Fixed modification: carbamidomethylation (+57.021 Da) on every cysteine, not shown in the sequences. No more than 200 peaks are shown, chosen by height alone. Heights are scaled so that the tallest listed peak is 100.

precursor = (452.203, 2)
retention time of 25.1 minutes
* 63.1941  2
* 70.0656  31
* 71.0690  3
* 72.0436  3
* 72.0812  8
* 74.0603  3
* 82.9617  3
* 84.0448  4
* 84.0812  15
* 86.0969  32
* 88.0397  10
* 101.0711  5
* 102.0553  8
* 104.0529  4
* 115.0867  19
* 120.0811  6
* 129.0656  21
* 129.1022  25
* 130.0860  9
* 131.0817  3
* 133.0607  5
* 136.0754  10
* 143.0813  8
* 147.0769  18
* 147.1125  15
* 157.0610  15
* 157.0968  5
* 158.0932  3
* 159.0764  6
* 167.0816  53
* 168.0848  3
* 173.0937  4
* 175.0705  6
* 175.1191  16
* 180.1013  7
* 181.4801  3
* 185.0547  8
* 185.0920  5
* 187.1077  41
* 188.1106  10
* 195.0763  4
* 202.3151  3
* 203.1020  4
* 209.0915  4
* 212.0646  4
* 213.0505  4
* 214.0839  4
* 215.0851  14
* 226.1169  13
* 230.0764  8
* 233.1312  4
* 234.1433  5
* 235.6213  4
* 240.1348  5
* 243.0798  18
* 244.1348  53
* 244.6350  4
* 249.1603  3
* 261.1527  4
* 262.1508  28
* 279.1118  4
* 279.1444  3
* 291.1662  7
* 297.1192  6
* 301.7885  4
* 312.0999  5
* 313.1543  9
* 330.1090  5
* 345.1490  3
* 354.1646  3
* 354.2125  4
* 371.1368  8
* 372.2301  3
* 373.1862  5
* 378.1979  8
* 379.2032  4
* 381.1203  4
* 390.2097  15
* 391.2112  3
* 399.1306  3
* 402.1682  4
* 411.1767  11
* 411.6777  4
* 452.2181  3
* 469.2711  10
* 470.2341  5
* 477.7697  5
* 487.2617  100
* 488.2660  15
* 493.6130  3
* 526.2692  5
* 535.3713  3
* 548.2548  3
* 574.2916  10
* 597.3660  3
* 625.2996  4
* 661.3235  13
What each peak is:
175.12 → y1 +R
262.15 → y2 +S
390.21 → y3 +Q
487.26 → y4 +P
244.13 → y4++
574.29 → y5 +S
661.32 → y6 +S
243.08 → b2 +(pyro)-QM
330.11 → b3 +S
158.09 → y1-NH3
373.19 → y3-NH3
470.23 → y4-NH3
235.62 → y4-NH3++
312.10 → b3-H2O
399.13 → b4-H2O
84.04 → a1
215.09 → a2
70.07 → immonium P
101.07 → immonium Q
104.05 → immonium M
71.07 → immonium P iso1
244.64 → y4++ iso1
391.21 → y3 iso1
488.27 → y4 iso1
Rank 1: (pyro)-QMSSPQSR
Confidence: 99%
Formula: C35H58N12O14S; Explained intensity: 38%; Bonds covered: 6 of 7; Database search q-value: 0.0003; Observed mass: 902.391 Da

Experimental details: Species listed for the study: Bos taurus and Mus musculus. Sample details: material: retina serial section; section number: 2. Protease for the digest: trypsin. Measured on Q Exactive HF (HCD).